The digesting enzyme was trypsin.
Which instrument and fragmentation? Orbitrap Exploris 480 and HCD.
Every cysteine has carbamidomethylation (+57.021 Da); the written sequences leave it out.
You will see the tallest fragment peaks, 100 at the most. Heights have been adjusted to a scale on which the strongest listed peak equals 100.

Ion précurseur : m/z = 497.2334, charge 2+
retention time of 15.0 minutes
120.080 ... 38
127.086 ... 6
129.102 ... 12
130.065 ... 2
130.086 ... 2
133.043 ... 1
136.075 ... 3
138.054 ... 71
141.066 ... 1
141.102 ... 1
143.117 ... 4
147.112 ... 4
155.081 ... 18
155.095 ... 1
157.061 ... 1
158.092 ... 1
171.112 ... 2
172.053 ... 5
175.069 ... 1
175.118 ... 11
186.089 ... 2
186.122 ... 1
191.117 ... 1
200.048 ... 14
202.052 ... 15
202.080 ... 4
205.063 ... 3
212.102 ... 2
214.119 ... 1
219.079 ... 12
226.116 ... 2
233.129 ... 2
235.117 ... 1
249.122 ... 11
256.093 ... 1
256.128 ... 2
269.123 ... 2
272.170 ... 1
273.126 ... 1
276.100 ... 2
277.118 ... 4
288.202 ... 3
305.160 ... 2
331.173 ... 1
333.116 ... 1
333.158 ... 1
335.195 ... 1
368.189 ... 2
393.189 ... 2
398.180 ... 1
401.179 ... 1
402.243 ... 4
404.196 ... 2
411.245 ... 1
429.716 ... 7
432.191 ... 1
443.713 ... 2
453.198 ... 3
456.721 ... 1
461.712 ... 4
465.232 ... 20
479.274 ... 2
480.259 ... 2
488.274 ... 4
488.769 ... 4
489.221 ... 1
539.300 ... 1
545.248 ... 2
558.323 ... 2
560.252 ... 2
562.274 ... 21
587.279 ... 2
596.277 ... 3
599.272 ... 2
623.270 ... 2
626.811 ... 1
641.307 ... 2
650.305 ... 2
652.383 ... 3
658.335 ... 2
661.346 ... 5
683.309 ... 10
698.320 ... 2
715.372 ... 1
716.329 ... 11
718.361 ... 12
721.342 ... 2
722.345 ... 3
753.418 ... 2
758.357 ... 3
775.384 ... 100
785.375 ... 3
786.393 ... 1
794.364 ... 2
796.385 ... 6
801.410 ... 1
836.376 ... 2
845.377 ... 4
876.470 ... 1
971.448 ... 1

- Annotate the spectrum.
  y1 +R 175.118, y2 +L 288.202, y3 +N 402.243, y4 +C 562.274, y5 +V 661.346, y5^2 331.173, y6 +G 718.361, y7 +G 775.384, y8^2 +M[Oxidation] 461.712, b2 +AM[Oxidation] 219.079, b3 +G 276.100, b4 +G 333.116, b5 +V 432.191, y1-NH3 158.092, y4-NH3 545.248, y4-NH3^2 273.126, y7-NH3 758.357, y8-CH4SO^2 429.716, y8-NH3^2 453.198, b2-CH4SO 155.081, b3-CH4SO 212.102, b4-CH4SO 269.123, b5-CH4SO 368.189, a5 404.196, precursor-CH4SO^2 465.232, internal GGV 214.119, immonium C(cam) 133.043

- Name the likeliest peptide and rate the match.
  #1 AM[Oxidation]GGVCNLR	high, 99%

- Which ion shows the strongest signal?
  That's y7 at m/z 775.384, in other words the last 7 residues (GGVCNLR), charge 1+.

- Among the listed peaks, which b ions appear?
  b2, b3, b4 and b5.

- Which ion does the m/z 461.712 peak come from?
  What appears at m/z 461.712 is y8^2, namely the last 8 residues (MGGVCNLR), charge 2+.